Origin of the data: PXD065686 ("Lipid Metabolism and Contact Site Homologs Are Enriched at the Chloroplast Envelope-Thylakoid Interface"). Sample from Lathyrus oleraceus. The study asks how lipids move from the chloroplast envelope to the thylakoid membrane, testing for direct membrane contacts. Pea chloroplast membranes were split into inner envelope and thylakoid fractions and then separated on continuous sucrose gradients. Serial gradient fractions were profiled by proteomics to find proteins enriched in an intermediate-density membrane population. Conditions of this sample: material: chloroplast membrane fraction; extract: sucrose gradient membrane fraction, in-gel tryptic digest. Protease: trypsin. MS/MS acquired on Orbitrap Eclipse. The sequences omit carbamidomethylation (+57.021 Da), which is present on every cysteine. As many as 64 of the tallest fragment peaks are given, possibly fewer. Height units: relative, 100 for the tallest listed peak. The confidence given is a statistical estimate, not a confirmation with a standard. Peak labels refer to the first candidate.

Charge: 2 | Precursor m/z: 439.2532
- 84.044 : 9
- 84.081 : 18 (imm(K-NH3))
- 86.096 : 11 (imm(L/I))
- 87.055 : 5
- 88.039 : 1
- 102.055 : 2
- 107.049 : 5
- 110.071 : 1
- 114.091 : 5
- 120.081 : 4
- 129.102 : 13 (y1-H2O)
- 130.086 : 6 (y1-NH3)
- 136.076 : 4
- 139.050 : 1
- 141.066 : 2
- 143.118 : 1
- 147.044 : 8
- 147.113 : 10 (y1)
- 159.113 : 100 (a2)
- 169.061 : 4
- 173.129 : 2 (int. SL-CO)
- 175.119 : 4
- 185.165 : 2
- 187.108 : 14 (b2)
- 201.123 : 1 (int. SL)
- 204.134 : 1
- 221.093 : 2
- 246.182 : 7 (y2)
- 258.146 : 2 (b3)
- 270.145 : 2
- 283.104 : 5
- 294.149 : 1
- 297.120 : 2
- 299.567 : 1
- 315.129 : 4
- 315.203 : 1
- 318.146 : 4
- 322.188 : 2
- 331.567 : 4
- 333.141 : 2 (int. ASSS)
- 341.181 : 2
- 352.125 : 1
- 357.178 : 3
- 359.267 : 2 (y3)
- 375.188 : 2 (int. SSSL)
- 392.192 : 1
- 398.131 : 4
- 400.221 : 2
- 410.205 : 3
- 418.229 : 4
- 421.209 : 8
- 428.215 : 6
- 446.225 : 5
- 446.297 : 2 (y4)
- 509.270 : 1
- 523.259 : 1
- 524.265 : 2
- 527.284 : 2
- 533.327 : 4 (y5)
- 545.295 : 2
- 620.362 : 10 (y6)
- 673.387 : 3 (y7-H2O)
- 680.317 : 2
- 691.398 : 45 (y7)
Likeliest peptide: SVASSSLVK (99%)
Theoretical neutral mass: 876.4916 Da
Precursor error: +0.2 ppm
Explained intensity: 64%
Protein's organism: Pisum sativum
Observed mass: 876.492 Da
Residues the ladder does not order: S1-V2